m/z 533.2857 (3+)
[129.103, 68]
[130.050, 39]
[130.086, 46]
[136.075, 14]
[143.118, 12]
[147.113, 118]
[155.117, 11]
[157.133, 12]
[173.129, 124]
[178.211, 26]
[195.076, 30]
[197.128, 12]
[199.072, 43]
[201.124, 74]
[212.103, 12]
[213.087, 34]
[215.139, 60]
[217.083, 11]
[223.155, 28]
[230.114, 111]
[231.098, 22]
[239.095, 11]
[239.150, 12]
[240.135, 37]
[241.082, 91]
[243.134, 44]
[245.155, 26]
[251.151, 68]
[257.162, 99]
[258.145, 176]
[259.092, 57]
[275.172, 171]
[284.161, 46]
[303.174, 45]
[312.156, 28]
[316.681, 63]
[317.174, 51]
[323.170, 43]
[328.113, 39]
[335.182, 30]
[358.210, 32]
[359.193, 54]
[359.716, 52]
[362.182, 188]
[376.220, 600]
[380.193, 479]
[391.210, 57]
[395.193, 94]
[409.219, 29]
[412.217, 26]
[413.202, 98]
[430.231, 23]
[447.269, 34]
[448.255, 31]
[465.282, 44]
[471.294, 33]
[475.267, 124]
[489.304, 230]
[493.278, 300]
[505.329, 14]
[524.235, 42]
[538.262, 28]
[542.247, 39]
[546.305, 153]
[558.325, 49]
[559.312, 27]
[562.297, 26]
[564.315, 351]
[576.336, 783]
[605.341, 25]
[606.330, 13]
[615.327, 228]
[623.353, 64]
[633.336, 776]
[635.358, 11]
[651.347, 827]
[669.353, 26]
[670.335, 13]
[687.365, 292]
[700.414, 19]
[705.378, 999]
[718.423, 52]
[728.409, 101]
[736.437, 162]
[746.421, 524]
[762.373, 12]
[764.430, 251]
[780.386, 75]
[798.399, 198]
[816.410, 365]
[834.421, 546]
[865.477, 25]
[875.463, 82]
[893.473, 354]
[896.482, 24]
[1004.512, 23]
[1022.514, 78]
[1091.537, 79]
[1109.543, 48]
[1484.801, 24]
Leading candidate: ELHIASLEESLTQK
Reliability: 99%
Monoisotopic mass: 1596.8359 Da; Explained intensity: 85%; Protein match: Uncharacterized protein LOC113504913 (LOC113504913, A0A7E5WSE6); Order not shown by the fragments: E1-L2
Peak identities:
mz,ion
129.10,y1-H2O
130.09,y1-NH3
147.11,y1
173.13,internal-SL-CO
199.07,internal-ES-H2O
201.12,internal-SL
212.10,internal-TQ-H2O
215.14,a2
217.08,internal-ES
223.16,internal-LH-CO
230.11,internal-TQ
231.10,internal-EE-CO
241.08,internal-EE-H2O
243.13,b2
245.16,y4^2
251.15,internal-LH
257.16,y2-H2O
258.15,y2-NH3
259.09,internal-EE
275.17,y2
317.17,b6-H2O^2
358.21,y3-H2O
359.19,y3-NH3
362.18,b3-H2O
376.22,y3
380.19,b3
409.22,internal-HIAS
430.23,internal-SLTQ
465.28,a4
471.29,y4-H2O
475.27,b4-H2O
489.30,y4
493.28,b4
546.31,b5-H2O
558.33,y5-H2O
559.31,y5-NH3
564.32,b5
576.34,y5
623.35,a6
633.34,b6-H2O
651.35,b6
669.35,y12-H2O^2
687.37,y6-H2O
705.38,y6
736.44,a7
746.42,b7-H2O
764.43,b7
816.41,y7-H2O
834.42,y7
865.48,a8
875.46,b8-H2O
893.47,b8
1004.51,b9-H2O
1022.51,b9
1091.54,b10-H2O
1109.54,b10

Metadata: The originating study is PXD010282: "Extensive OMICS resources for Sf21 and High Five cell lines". The study covers Spodoptera frugiperda and Trichoplusia ni. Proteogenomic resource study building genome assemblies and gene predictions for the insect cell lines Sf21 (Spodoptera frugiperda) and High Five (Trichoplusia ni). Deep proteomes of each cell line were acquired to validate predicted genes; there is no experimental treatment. The digesting enzyme was trypsin. Multiply charged fragments may be listed at their singly charged m/z, since the data were charge-deconvoluted.